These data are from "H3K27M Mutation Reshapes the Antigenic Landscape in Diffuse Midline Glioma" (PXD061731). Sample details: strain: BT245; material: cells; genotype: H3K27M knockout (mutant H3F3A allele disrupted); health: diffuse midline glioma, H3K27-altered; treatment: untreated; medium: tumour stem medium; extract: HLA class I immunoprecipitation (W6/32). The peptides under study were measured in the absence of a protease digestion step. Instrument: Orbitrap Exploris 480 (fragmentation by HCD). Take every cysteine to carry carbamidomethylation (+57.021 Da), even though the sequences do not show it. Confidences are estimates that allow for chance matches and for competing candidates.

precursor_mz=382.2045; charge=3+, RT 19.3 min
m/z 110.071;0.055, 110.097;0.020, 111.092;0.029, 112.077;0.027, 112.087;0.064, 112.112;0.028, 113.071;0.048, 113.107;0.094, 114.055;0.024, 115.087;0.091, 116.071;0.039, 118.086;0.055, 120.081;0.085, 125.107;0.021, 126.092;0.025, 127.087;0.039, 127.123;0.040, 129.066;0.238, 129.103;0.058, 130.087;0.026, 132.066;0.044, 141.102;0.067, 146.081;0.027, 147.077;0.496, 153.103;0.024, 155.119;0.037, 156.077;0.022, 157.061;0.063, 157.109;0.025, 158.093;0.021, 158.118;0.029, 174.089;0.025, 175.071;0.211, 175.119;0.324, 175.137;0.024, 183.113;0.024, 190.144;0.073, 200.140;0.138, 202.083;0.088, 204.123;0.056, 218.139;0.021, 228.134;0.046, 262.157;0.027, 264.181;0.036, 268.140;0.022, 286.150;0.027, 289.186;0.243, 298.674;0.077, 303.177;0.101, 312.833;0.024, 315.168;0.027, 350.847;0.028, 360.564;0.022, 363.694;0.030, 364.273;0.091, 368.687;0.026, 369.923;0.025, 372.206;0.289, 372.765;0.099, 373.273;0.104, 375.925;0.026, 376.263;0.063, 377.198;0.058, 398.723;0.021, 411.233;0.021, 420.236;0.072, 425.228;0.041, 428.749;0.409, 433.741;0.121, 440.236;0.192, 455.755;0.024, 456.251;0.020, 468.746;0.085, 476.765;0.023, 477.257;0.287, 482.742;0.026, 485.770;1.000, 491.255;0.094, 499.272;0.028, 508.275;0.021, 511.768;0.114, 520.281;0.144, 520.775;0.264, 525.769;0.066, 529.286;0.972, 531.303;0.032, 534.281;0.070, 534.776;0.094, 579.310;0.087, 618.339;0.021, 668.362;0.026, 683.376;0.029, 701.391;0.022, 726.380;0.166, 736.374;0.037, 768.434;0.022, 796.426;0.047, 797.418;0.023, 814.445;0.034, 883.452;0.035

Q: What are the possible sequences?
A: SSNLFRHQR
Assignment confidence: 0.99
Could also be: none

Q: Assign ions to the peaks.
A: 485.770 is y7^2; 529.286 is y8^2; 147.077 is a2; 428.749 is y6^2; 175.119 is y1; 372.206 is y5^2; 477.257 is y7-NH3^2; 520.775 is y8-NH3^2; 175.071 is b2; 440.236 is y3; 726.380 is y5-NH3; 520.281 is y8-H2O^2; 200.140 is int(NL-CO); 303.177 is y2; 202.083 is int(SN); 579.310 is y4-NH3; 120.081 is imm F; 298.674 is y4^2; 420.236 is y6-NH3^2; 112.087 is imm R-NH3; 157.061 is b2-H2O; 110.071 is imm H; 228.134 is int(NL); 531.303 is int(NLFR); 363.694 is y5-NH3^2; 315.168 is int(SNL); 286.150 is y2-NH3; 174.089 is int(SN-CO); 157.109 is y1-H2O; 158.093 is y1-NH3

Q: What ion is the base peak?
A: m/z 485.770, ion y7^2, the last 7 residues (NLFRHQR), charge 2+.